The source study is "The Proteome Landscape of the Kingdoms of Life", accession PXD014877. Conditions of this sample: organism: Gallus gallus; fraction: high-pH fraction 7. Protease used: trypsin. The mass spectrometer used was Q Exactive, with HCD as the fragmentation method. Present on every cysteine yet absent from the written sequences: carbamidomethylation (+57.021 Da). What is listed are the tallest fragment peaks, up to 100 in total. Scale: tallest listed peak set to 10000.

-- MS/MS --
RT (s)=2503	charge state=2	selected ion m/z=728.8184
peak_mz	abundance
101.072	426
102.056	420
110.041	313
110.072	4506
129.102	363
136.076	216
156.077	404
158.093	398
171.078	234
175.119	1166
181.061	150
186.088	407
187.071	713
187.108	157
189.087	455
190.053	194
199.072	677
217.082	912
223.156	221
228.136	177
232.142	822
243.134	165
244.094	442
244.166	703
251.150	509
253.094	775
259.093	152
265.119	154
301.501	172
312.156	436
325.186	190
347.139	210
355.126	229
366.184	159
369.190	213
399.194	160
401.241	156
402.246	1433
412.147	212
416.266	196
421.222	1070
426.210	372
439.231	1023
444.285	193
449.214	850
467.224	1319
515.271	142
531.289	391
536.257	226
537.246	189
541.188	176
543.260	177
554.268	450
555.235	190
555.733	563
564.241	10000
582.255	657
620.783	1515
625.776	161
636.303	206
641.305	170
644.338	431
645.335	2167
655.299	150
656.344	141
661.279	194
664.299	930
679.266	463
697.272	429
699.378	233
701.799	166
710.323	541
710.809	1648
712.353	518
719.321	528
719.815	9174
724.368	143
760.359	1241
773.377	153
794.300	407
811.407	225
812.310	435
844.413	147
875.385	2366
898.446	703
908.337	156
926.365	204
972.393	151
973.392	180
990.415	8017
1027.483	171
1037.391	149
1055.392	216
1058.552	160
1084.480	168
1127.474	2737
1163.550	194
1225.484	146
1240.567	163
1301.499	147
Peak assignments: 175.119 y1 +R | 232.142 y2 +G | 402.246 y4 +GL | 531.289 y5 +E | 645.335 y6 +N | 760.359 y7 +D | 875.385 y8 +D | 990.415 y9 +D | 1127.474 y10 +H | 564.241 y10 2+ | 1240.567 y11 +L | 620.783 y11 2+ | 664.299 y12 2+ +S | 217.082 b2 +ES | 467.224 b4 +LH | 582.255 b5 +D | 697.272 b6 +D | 812.310 b7 +D | 926.365 b8 +N | 1055.392 b9 +E | 1225.484 b11 +GL | 158.093 y1-NH3 | 972.393 y9-H2O | 973.392 y9-NH3 | 555.235 y10-H2O 2+ | 555.733 y10-NH3 2+ | 655.299 y12-H2O 2+ | 199.072 b2-H2O | 312.156 b3-H2O | 449.214 b4-H2O | 679.266 b6-H2O | 794.300 b7-H2O | 908.337 b8-H2O | 1037.391 b9-H2O | 102.056 a1 | 189.087 a2 | 439.231 a4 | 719.815 p-H2O 2+ | 187.071 internal EG | 223.156 internal LH-CO | 228.136 internal GLG | 244.094 internal NE | 251.150 internal LH | 253.094 internal HD | 110.072 immonium H
Possible sequences:
  ESLHDDDNEGLGR (secure, 99%)
Modified residues: none | Elemental formula: C57H89N19O26 | Mass error: -0.3 ppm | Bond coverage: 11 of 12 | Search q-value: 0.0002 | Taxon: Gallus gallus | Residues whose order the peaks leave open: G10-L11